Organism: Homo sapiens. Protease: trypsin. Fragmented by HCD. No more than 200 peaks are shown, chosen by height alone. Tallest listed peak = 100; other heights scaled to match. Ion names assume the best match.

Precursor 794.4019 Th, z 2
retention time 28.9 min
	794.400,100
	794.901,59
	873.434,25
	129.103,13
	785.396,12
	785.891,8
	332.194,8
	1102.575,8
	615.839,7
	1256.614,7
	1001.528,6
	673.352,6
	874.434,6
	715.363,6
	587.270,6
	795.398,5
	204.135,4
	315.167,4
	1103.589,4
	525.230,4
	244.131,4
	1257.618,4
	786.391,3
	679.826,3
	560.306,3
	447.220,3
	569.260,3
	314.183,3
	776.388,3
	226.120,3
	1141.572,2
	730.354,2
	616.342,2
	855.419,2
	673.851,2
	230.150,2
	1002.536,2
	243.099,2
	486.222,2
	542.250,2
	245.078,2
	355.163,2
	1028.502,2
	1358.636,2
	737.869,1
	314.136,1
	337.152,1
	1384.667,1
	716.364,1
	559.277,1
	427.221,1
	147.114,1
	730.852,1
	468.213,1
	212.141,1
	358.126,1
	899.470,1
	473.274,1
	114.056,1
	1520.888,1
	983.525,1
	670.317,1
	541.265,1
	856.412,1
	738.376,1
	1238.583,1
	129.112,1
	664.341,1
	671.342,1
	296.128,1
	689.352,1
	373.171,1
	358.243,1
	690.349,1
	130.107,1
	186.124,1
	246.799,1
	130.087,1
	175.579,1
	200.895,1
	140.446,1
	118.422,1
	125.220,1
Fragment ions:
147.114  y1+ +K
204.135  y2+ +G
332.194  y3+ +Q
447.220  y4+ +D
560.306  y5+ +L
689.352  y6+ +E
776.388  y7+ +S
873.434  y8+ +P
1001.528  y9+ +K
1102.575  y10+ +T
615.839  y11++ +K
673.352  y12++ +D
737.869  y13++ +E
114.056  b1+ +(ac)-A
243.099  b2+ +E
358.126  b3+ +D
486.222  b4+ +K
587.270  b5+ +T
715.363  b6+ +K
1028.502  b9+ +PSE
1141.572  b10+ +L
1256.614  b11+ +D
1384.667  b12+ +Q
129.103  y1-H2O+
130.087  y1-NH3+
186.124  y2-H2O+
314.183  y3-H2O+
315.167  y3-NH3+
671.342  y6-H2O+
855.419  y8-H2O+
856.412  y8-NH3+
983.525  y9-H2O+
664.341  y12-H2O++
468.213  b4-H2O+
569.260  b5-H2O+
1238.583  b11-H2O+
559.277  a5+
785.396  precursor-H2O++
794.400  precursor++
212.141  int. KT-H2O
230.150  int. KT
244.131  int. DK
245.078  int. ED
314.136  int. PSE
355.163  int. EDK-H2O
358.243  int. KTK
373.171  int. EDK
427.221  int. PSEL
473.274  int. DKTK
542.250  int. PSELD
130.107  y1-H2O+ iso1
616.342  y11++ iso1
673.851  y12++ iso1
716.364  b6+ iso1
738.376  y13++ iso1
785.891  precursor-H2O++ iso1
786.391  precursor-H2O++ iso2
794.901  precursor++ iso1
795.398  precursor++ iso2
874.434  y8+ iso1
1002.536  y9+ iso1
1257.618  b11+ iso1
First choice: (ac)-AEDKTKPSELDQGK [firm, 99%]
Modified residues: acetylation on the N-terminus
Chemical formula: C66H110N18O27
Precursor mass error: +6.6 ppm
Share of listed intensity explained: 93%
Bonds covered: 13 of 13
Neutral mass: 1586.789 Da
Order not shown by the fragments: none